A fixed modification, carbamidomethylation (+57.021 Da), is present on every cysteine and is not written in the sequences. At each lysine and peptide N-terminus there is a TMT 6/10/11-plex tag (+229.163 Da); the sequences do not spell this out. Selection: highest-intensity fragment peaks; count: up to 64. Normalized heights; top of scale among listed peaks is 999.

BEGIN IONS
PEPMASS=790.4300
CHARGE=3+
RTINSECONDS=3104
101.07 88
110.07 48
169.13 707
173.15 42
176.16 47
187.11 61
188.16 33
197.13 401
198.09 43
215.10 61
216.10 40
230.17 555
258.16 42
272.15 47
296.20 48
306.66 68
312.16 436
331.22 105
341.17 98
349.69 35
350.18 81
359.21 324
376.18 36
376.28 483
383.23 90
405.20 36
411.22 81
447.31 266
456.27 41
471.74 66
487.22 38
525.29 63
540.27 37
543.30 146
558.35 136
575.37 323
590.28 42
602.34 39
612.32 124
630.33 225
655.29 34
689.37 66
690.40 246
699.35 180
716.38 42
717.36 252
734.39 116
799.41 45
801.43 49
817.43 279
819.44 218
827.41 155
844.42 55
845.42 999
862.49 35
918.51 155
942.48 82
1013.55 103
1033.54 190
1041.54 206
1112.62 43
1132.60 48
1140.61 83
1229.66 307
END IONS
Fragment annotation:
m/z 376.28: y1
m/z 447.31: y2
m/z 575.37: y3
m/z 690.40: y4
m/z 819.44: y5
m/z 918.51: y6
m/z 1033.54: y7
m/z 1132.60: y8
m/z 1229.66: y9
m/z 359.21: b1
m/z 456.27: b2
m/z 543.30: b3
m/z 630.33: b4
m/z 717.36: b5
m/z 845.42: b6
m/z 942.48: b7
m/z 1041.54: b8
m/z 1140.61: b9
m/z 558.35: y3-17
m/z 801.43: y5-18
m/z 525.29: b3-18
m/z 612.32: b4-18
m/z 699.35: b5-18
m/z 827.41: b6-18
m/z 331.22: a1
m/z 602.34: a4
m/z 689.37: a5
m/z 817.43: a6
m/z 1013.55: a8
m/z 1112.62: a9
m/z 169.13: internal PV-28
m/z 187.11: internal VD-28
m/z 197.13: internal PV
m/z 198.09: internal SQ-18
m/z 215.10: internal VD
m/z 216.10: internal SQ
m/z 296.20: internal PVV
m/z 312.16: internal PVD
m/z 411.22: internal VPVD
m/z 487.22: internal PSSSQ
m/z 540.27: internal PVDVE
m/z 655.29: internal PVDVED
m/z 101.07: imm(Q)
m/z 230.17: intact tag
Assignment: EPSSSQPVVPVDVEDQAK
Estimated confidence: confident, 99%
Next best: -
Theoretical neutral mass: 2368.2528 Da
Mass error: +6.5 ppm
Bond coverage: 17 of 17
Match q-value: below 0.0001
Protein: Pre-B-cell leukemia transcription factor-interacting protein 1 (Pbxip1, Q3TVI8)
Taxon: Mus musculus
Neutral mass: 2368.268 Da

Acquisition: Sample organism: Mus musculus. The sample: material: skeletal muscle. The proteins were cleaved with trypsin. Measurements were performed with Q Exactive HF as the instrument.